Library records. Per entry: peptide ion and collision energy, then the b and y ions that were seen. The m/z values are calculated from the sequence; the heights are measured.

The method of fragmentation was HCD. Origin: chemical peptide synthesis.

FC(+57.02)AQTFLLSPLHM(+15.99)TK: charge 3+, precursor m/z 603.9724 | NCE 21
moz=308.106, h=32, id=b2
moz=371.699, h=9, id=y6²⁺
moz=415.215, h=9, id=y7²⁺
moz=652.358, h=9, id=y11²⁺
moz=716.387, h=14, id=y12²⁺
moz=742.392, h=18, id=y6
moz=751.905, h=100, id=y13²⁺
moz=829.424, h=14, id=y7
moz=831.921, h=18, id=y14²⁺
moz=868.402, h=9, id=b7

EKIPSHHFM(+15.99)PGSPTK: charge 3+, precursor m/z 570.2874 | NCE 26
moz=147.113, h=3, id=y1
moz=258.145, h=6, id=b2
moz=345.213, h=3, id=y3
moz=371.229, h=23, id=b3
moz=509.245, h=3, id=y9²⁺
moz=562.271, h=2, id=b9²⁺
moz=577.774, h=5, id=y10²⁺
moz=586.320, h=9, id=y6
moz=621.290, h=5, id=y11²⁺
moz=669.817, h=100, id=y12²⁺
moz=726.359, h=29, id=y13²⁺
moz=733.355, h=2, id=y7
moz=781.875, h=2, id=b14²⁺
moz=880.423, h=3, id=y8
moz=1017.482, h=2, id=y9

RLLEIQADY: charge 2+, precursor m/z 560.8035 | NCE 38
moz=182.081, h=57, id=y1
moz=270.192, h=3, id=b2
moz=297.108, h=26, id=y2
moz=313.205, h=1, id=b5²⁺
moz=383.277, h=12, id=b3
moz=412.753, h=1, id=b7²⁺
moz=512.319, h=100, id=b4
moz=625.403, h=52, id=b5
moz=753.462, h=42, id=b6
moz=824.499, h=14, id=b7
moz=939.526, h=40, id=b8

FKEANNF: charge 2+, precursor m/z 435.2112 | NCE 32
moz=166.086, h=100, id=y1
moz=276.171, h=47, id=b2
moz=280.129, h=10, id=y2
moz=405.213, h=31, id=b3
moz=476.250, h=27, id=b4
moz=590.293, h=23, id=b5
moz=704.336, h=16, id=b6
moz=722.347, h=17, id=y6

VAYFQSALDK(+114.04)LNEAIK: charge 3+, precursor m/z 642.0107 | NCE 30
moz=147.113, h=34, id=y1
moz=171.113, h=100, id=b2
moz=260.197, h=18, id=y2
moz=331.234, h=19, id=y3
moz=334.176, h=23, id=b3
moz=460.277, h=14, id=y4
moz=465.274, h=9, id=y7²⁺
moz=481.245, h=3, id=b4
moz=522.788, h=12, id=y8²⁺
moz=574.320, h=47, id=y5
moz=579.330, h=13, id=y9²⁺
moz=609.303, h=2, id=b5
moz=614.848, h=8, id=y10²⁺
moz=658.364, h=25, id=y11²⁺
moz=687.404, h=41, id=y6
moz=696.335, h=4, id=b6
moz=722.394, h=32, id=y12²⁺
moz=795.928, h=61, id=y13²⁺
moz=877.460, h=69, id=y14²⁺
moz=880.456, h=1, id=b8
moz=912.978, h=38, id=y15²⁺
moz=929.541, h=25, id=y7
moz=1044.568, h=45, id=y8
moz=1157.652, h=34, id=y9
moz=1228.690, h=22, id=y10
moz=1315.722, h=39, id=y11
moz=1443.780, h=6, id=y12

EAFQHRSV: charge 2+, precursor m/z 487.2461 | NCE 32
moz=201.087, h=28, id=b2
moz=205.118, h=4, id=y2
moz=249.643, h=6, id=y4²⁺
moz=313.672, h=6, id=y5²⁺
moz=348.155, h=4, id=b3
moz=361.219, h=38, id=y3
moz=385.191, h=6, id=b6²⁺
moz=387.206, h=31, id=y6²⁺
moz=422.725, h=21, id=y7²⁺
moz=428.707, h=32, id=b7²⁺
moz=498.278, h=100, id=y4
moz=626.337, h=62, id=y5
moz=773.405, h=52, id=y6
moz=844.442, h=9, id=y7

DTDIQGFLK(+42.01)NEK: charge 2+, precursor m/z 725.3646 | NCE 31
moz=147.113, h=4, id=y1
moz=217.082, h=14, id=b2
moz=276.155, h=3, id=y2
moz=332.109, h=89, id=b3
moz=390.198, h=24, id=y3
moz=445.193, h=13, id=b4
moz=503.272, h=3, id=y8²⁺
moz=559.814, h=1, id=y9²⁺
moz=560.304, h=30, id=y4
moz=573.251, h=2, id=b5
moz=630.273, h=2, id=b6
moz=673.388, h=25, id=y5
moz=777.341, h=2, id=b7
moz=820.456, h=15, id=y6
moz=877.478, h=100, id=y7
moz=1005.536, h=41, id=y8
moz=1118.620, h=8, id=y9
moz=1233.647, h=7, id=y10

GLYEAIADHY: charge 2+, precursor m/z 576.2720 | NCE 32
moz=171.113, h=17, id=b2
moz=319.140, h=58, id=y2
moz=334.176, h=14, id=b3
moz=434.167, h=23, id=y3
moz=505.204, h=41, id=y4
moz=618.288, h=43, id=y5
moz=689.325, h=100, id=y6
moz=818.368, h=56, id=y7
moz=981.431, h=41, id=y8

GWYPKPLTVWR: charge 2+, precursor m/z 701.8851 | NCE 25
moz=175.119, h=7, id=y1
moz=244.108, h=63, id=b2
moz=361.198, h=2, id=y2
moz=386.229, h=4, id=y6²⁺
moz=407.171, h=16, id=b3
moz=450.277, h=4, id=y7²⁺
moz=472.255, h=1, id=b8²⁺
moz=498.803, h=79, id=y8²⁺
moz=504.224, h=2, id=b4
moz=561.314, h=3, id=y4
moz=580.335, h=67, id=y9²⁺
moz=673.374, h=3, id=y10²⁺
moz=674.398, h=2, id=y5
moz=771.451, h=70, id=y6
moz=899.546, h=7, id=y7
moz=996.599, h=100, id=y8
moz=1042.572, h=3, id=b9
moz=1159.662, h=7, id=y9
moz=1228.651, h=2, id=b10

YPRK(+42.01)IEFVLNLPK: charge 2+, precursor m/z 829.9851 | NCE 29
moz=147.113, h=7, id=y1
moz=244.166, h=100, id=y2
moz=357.250, h=10, id=y3
moz=417.224, h=3, id=b3
moz=471.293, h=8, id=y4
moz=488.766, h=4, id=b7²⁺
moz=538.300, h=12, id=b8²⁺
moz=584.377, h=4, id=y5
moz=594.842, h=3, id=b9²⁺
moz=651.864, h=21, id=b10²⁺
moz=699.927, h=3, id=y11²⁺
moz=700.414, h=3, id=b5
moz=708.406, h=14, id=b11²⁺
moz=756.932, h=2, id=b12²⁺
moz=829.457, h=9, id=b6
moz=976.525, h=5, id=b7
moz=1075.594, h=9, id=b8
moz=1188.678, h=11, id=b9
moz=1302.720, h=25, id=b10
moz=1415.805, h=44, id=b11